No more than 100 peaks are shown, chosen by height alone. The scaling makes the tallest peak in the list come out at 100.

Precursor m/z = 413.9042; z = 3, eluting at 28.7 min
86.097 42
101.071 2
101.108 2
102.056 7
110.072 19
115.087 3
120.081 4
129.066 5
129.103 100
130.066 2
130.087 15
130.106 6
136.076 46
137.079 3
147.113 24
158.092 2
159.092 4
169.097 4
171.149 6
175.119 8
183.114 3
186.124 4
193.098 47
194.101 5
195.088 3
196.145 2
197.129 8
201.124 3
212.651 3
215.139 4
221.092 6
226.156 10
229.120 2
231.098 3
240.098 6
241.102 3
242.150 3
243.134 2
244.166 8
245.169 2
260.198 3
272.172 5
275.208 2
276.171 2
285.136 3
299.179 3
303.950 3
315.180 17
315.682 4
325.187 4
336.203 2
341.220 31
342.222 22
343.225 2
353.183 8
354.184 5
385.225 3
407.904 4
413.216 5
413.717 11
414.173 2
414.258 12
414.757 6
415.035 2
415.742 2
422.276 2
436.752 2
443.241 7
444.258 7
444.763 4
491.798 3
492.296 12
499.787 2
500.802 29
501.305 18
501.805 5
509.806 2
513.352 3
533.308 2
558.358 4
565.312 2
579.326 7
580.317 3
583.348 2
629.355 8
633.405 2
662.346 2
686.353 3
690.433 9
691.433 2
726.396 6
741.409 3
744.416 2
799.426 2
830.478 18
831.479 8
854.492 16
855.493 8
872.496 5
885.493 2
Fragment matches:
mz,ion
175.119,y1
272.172,y2
513.352,y4
885.493,y7
443.241,y7++
499.787,y8++
242.150,b2
533.308,b9++
158.092,y1-NH3
580.317,b5-H2O
101.071,a1
407.904,precursor-H2O+++
86.097,L/I immonium
101.108,K immonium
102.056,E immonium
ID: QIINEELKPR (0.90)
PTMs: none
Elemental formula: C54H94N16O17
Calculated mass: 1238.6983 Da
Precursor mass error: -6.1 ppm
Intensity explained: 12%
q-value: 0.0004
Neutral mass: 1238.691 Da

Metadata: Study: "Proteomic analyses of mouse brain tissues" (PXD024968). Derived from Mus musculus. Digestion was done with trypsin. The mass spectrometer used was Q Exactive HF, with HCD as the fragmentation method.